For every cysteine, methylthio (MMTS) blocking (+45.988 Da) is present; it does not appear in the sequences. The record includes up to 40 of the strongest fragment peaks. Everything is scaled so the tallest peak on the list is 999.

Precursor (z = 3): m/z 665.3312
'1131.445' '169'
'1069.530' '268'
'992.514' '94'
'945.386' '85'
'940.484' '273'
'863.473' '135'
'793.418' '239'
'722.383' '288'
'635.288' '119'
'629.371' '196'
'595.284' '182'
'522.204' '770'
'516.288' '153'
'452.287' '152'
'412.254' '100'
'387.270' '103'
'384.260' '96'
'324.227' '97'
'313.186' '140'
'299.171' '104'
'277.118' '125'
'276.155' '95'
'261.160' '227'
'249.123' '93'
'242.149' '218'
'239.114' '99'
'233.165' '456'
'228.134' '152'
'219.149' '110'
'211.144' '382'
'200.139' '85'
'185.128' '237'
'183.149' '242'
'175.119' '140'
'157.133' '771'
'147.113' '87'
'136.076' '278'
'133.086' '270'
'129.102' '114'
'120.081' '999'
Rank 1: AIGAVPLIQGEYM(+15.99)IPCEK (prob. 0.99)
PTMs: oxidation on M13 | Precursor error: -0.3 ppm | Matched intensity: 42% | Bond coverage: 10 of 17 | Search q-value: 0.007
Ions assigned:
129.10	y1-H2O
136.08	Y immonium
147.11	y1
157.13	a2
185.13	b2
228.13	internal GAV
242.15	b3
276.16	y2
299.17	internal IQG
313.19	b4
324.23	internal PLI
384.26	a5
412.25	b5
452.29	internal PLIQ
522.20	y4
635.29	y5
945.39	y7
1131.45	y9

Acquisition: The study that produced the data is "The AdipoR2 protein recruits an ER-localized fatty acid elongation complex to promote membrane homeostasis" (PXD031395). Species in the dataset: Caenorhabditis elegans and Homo sapiens. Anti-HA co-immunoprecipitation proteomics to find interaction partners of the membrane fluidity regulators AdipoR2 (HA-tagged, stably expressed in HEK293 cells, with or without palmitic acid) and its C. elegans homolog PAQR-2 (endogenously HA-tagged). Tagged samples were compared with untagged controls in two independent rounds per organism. Conditions of this sample: strain: HEK293; material: cells; genotype: HA::AdipoR2 stable expression; extract: anti-HA immunoprecipitate; method: Q Exactive HF, HCD. The proteins were cleaved with trypsin. The experiment used HCD for fragmentation.